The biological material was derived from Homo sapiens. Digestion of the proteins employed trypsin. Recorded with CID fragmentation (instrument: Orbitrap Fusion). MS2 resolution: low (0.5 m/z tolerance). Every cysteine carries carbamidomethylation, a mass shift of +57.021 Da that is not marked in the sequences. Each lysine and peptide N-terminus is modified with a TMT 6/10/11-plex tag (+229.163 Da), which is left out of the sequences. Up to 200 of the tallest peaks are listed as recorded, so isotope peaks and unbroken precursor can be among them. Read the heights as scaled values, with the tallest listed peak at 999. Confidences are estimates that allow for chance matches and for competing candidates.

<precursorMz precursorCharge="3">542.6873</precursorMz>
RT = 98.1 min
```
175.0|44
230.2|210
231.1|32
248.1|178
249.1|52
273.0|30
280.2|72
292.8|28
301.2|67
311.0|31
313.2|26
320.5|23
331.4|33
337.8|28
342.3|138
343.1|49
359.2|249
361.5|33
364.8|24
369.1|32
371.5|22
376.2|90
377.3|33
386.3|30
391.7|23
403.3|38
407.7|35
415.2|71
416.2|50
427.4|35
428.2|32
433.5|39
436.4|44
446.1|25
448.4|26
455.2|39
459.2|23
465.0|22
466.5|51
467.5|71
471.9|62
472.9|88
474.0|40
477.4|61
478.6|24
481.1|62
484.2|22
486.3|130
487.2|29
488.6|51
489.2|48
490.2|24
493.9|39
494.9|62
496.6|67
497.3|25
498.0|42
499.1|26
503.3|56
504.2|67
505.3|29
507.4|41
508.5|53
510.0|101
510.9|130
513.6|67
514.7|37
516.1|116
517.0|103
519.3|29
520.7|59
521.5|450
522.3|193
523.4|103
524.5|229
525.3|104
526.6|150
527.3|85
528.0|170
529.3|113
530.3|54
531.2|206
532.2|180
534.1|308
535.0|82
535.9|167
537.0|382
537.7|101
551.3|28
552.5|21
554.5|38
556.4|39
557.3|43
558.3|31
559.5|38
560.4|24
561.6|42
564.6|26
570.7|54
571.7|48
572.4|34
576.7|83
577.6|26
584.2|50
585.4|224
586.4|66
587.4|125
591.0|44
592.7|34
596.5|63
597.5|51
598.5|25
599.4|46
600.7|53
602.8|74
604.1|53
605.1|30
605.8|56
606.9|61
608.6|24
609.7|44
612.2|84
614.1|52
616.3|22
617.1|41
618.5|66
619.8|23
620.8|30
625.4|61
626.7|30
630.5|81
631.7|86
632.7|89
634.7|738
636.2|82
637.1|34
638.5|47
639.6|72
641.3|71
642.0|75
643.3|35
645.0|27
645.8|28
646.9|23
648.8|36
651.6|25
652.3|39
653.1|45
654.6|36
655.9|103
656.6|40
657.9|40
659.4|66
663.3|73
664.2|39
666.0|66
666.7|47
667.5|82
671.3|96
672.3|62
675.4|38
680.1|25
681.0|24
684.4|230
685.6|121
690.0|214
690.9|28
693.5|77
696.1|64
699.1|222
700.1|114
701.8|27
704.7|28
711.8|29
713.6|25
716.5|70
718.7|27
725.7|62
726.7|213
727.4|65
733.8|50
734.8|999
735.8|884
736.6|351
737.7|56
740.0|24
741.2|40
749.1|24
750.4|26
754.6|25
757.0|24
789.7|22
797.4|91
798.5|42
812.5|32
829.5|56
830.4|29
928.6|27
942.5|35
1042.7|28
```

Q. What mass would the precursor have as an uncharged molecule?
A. Applying (m/z − 1.00728) × 3 yields 1625.040 Da.

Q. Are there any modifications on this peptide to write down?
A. The answer is no.

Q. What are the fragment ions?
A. b(8)^2 634.7, y(7)^2 521.5, precursor-H2O^3 537.0, y(3) 359.2, b(5) 684.4, b(4) 585.4, b(10)^2 726.7, b(3) 486.3, b(5) 13C 685.6, b(6) 797.4, b(1) 301.2, b(4) 13C 586.4, b(6) 13C 798.5, b(3) 13C 487.2

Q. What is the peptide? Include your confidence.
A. ANAVVLIKPSR
Confidence: almost certain
Runners-up: none found

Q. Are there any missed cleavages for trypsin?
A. None.